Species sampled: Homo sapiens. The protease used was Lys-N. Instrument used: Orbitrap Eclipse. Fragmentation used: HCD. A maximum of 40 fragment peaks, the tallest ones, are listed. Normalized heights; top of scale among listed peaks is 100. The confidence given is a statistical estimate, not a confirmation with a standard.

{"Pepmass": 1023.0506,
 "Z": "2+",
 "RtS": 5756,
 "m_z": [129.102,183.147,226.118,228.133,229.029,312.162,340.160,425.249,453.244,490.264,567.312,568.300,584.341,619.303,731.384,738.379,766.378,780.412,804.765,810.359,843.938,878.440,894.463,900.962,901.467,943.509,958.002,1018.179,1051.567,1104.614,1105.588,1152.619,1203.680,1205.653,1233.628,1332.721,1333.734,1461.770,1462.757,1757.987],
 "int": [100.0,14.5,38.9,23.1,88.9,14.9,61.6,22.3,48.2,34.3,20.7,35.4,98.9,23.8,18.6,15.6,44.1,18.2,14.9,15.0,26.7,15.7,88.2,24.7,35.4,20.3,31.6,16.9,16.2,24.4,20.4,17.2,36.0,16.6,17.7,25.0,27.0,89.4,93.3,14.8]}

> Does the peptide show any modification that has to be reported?
No.

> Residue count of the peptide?
It contains 17 residues.

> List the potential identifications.
KVFDEFKPLVEEPQNLI
Confidence in the match: very strong, 99%

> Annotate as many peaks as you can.
340.16 = internal PQN, 453.24 = internal PQNL, 490.26 = b4, 567.31 = y5-NH3, 568.30 = internal PLVEE, 584.34 = y5, 619.30 = b5, 731.38 = b12^2+, 738.38 = a6, 766.38 = b6, 843.94 = b14^2+, 894.46 = b7, 900.96 = b15^2+, 901.47 = b15^2+ iso1, 1104.61 = b9, 1203.68 = b10, 1332.72 = b11, 1333.73 = b11 iso1, 1461.77 = b12

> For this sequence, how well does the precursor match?
Theoretical m/z = 1023.0513, thus error = -0.7 ppm.

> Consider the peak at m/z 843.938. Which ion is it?
Identity of m/z 843.938: b14^2+ - the first 14 residues (KVFDEFKPLVEEPQ), charge 2+.

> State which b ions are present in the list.
b4, b5, b6, b7, b9, b10, b11, b12, b14 and b15.